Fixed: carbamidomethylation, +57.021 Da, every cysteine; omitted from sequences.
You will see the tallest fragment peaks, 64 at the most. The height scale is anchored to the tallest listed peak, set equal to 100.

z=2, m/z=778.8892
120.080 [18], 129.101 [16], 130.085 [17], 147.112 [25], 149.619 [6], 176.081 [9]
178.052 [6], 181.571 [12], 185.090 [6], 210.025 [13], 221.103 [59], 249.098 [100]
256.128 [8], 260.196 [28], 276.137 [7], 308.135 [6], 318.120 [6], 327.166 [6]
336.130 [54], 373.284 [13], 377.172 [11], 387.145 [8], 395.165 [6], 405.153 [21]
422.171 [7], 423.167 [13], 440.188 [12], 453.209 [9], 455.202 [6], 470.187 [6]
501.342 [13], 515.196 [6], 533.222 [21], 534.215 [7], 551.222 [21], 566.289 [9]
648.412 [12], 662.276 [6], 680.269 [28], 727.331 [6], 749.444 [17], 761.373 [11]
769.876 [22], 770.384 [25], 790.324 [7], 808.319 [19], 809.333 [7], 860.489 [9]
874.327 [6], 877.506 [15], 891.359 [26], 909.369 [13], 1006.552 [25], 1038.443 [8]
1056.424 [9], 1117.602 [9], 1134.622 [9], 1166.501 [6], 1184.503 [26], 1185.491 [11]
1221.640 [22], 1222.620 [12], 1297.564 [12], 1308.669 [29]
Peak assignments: 249.098 -> b2; 221.103 -> a2; 336.130 -> b3; 1308.669 -> y11; 260.196 -> y2; 680.269 -> b6; 1184.503 -> b10; 891.359 -> b8-18; 1006.552 -> y8; 770.384 -> precursor-17^2; 147.112 -> y1; 1221.640 -> y10; 769.876 -> precursor-18^2; 551.222 -> b5; 405.153 -> b4-18; 808.319 -> b7; 120.080 -> immonium F; 749.444 -> y6; 130.085 -> y1-17; 129.101 -> y1-18; 877.506 -> y7; 373.284 -> y3; 909.369 -> b8; 423.167 -> b4; 501.342 -> y4; 648.412 -> y5; 440.188 -> int(HSSQ); 1297.564 -> b11; 1056.424 -> b9; 1117.602 -> y9-17; 860.489 -> y7-17; 1134.622 -> y9; 1038.443 -> b9-18; 790.324 -> b7-18; 395.165 -> a4; 318.120 -> b3-18; 308.135 -> a3; 1166.501 -> b10-18
Best match: (pyro)-QHSSQEQTFQLLK (very strong)
Modified residues: cyclisation to pyroglutamate on the N-terminus | Molecular formula: C68H105N19O23 | Precursor mass error: +0.5 ppm | Explained intensity: 78% | Source protein: Tumor necrosis factor receptor superfamily member 11B (TNFRSF11B, O00300) | Position in protein: 243-255

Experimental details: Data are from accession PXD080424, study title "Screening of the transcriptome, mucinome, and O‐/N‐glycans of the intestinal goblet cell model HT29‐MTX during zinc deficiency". The specimen is from Homo sapiens. Protease for the digest: trypsin. The instrument was Orbitrap Eclipse, and the fragmentation method was HCD.